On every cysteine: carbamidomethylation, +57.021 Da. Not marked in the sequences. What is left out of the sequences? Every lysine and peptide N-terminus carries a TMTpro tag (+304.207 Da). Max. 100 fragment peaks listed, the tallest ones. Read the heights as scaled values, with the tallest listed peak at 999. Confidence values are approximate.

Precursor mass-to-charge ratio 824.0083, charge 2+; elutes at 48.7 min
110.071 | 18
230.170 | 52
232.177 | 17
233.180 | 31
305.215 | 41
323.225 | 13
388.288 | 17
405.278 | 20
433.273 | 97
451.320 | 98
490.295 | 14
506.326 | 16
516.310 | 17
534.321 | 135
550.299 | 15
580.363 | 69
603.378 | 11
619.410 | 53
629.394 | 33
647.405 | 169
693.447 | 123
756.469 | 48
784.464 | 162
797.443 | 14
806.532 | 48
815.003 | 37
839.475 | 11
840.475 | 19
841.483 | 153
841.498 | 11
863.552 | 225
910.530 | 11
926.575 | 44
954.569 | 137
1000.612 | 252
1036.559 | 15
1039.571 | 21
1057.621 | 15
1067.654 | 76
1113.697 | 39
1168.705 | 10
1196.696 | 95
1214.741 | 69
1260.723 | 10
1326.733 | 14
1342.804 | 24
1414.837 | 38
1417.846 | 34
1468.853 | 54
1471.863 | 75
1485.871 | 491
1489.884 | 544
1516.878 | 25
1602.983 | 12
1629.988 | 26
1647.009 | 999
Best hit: QTIHGILEK (99%)
Modifications: only the fixed ones | Calculated mass: 1646.0012 Da | Precursor mass error: +0.5 ppm | Matched intensity: 67% | Bonds covered: 8 of 8 | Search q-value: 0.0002 | Protein's organism: Rattus norvegicus | Observed mass: 1646.002 Da | Residues the ladder does not order: none
Labelled peaks: 110.07 -> Imm-H, 305.22 -> intact tag, 405.28 -> a1, 433.27 -> b1, 451.32 -> y1, 506.33 -> a2, 516.31 -> b2-H2O, 534.32 -> b2, 580.36 -> y2, 619.41 -> a3, 629.39 -> b3-H2O, 647.41 -> b3, 693.45 -> y3, 756.47 -> a4, 784.46 -> b4, 806.53 -> y4, 815.00 -> parent-H2O^2, 841.48 -> b5, 863.55 -> y5, 926.58 -> a6, 954.57 -> b6, 1000.61 -> y6, 1067.65 -> b7, 1113.70 -> y7, 1168.71 -> a8, 1196.70 -> b8, 1214.74 -> y8, 1647.01 -> parent

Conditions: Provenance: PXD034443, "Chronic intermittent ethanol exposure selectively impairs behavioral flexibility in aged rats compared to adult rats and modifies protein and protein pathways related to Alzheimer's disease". Taxon: Rattus norvegicus. Sample details: material: hippocampus; time: aged (70 weeks old at start); tmt mix: ethanol gavage and water gavage rats; fraction: 9. Protease: trypsin. Recorded on Q Exactive HF.